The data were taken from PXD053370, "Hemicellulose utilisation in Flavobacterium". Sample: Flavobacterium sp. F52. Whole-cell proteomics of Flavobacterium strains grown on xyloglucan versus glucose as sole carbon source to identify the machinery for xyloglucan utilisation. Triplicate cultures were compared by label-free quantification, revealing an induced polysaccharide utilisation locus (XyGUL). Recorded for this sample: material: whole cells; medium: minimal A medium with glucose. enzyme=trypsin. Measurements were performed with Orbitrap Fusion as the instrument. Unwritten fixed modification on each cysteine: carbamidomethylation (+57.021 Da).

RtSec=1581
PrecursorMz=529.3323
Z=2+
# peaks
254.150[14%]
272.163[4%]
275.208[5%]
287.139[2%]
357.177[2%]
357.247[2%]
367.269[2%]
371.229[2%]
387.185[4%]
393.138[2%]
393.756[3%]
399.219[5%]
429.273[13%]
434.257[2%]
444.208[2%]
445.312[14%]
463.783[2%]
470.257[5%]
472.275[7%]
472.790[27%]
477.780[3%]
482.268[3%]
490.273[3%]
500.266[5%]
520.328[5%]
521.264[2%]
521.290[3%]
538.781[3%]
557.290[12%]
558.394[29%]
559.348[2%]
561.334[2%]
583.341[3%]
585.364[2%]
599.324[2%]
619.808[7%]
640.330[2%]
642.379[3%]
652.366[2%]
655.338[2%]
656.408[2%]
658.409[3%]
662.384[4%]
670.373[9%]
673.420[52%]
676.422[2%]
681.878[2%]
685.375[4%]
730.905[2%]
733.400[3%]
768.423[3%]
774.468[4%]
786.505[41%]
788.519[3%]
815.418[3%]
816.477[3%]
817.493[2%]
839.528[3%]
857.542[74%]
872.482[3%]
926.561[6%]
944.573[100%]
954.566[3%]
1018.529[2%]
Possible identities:
  ISALDLGIKK (high)
Modifications: none
Formula: C48H88N12O14
Calculated mass: 1056.6543 Da
Mass error: -4.0 ppm
Share of listed intensity explained: 78%
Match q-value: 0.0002
Precursor neutral mass: 1056.650 Da
Residues the ladder does not order: none
Peak identities: {"y2": 275.208, "y4": 445.312, "y5": 558.394, "y6": 673.420, "y7": 786.505, "y7++": 393.756, "y8": 857.542, "y8++": 429.273, "y9": 944.573, "y9++": 472.790, "b3": 272.163, "b5": 500.266, "b7": 670.373, "y8-H2O": 839.528, "y9-H2O": 926.561, "y9-H2O++": 463.783, "b3-H2O": 254.150, "b7-H2O": 652.366, "a5": 472.275, "a7": 642.379, "precursor-H2O++": 520.328, "internal SALD": 387.185, "internal LDLG": 399.219}